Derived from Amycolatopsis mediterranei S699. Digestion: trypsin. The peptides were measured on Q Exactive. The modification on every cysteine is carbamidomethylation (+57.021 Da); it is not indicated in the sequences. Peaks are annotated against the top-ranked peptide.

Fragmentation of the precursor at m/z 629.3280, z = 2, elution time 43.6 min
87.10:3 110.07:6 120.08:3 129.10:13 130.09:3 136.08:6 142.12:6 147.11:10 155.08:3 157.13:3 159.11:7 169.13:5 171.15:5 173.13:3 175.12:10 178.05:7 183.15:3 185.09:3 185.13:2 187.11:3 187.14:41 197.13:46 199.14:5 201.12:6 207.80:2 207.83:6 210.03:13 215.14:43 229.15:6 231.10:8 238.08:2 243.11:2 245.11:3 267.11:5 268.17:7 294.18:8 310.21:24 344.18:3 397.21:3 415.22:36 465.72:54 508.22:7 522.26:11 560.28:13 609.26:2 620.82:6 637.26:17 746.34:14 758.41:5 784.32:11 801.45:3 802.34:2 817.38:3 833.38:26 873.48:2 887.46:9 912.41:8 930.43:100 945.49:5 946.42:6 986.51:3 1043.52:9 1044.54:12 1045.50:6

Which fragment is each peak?
mz,ion
110.07,immonium H
120.08,immonium F
129.10,y1-H2O
130.09,y1-NH3
147.11,y1
185.09,internal PS
187.14,a2
197.13,b2-H2O
215.14,b2
267.11,internal EH
294.18,y2
310.21,b3-H2O
465.72,y8 2+
508.22,internal PSGEH
522.26,y9 2+
560.28,y4
620.82,precursor-NH3 2+
637.26,internal PSGEHE
746.34,y6
833.38,y7
912.41,y8-H2O
930.43,y8
1043.52,y9

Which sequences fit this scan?
LTLPSGEHEFK - 0.99

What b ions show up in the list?
b2.

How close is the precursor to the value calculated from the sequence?
Theory gives m/z 629.3273; the error is then +1.1 ppm.

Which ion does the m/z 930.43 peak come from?
m/z 930.43 represents y8, namely the last 8 residues (PSGEHEFK), charge 1+.

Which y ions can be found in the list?
y1, y2, y4, y6, y7, y8 and y9.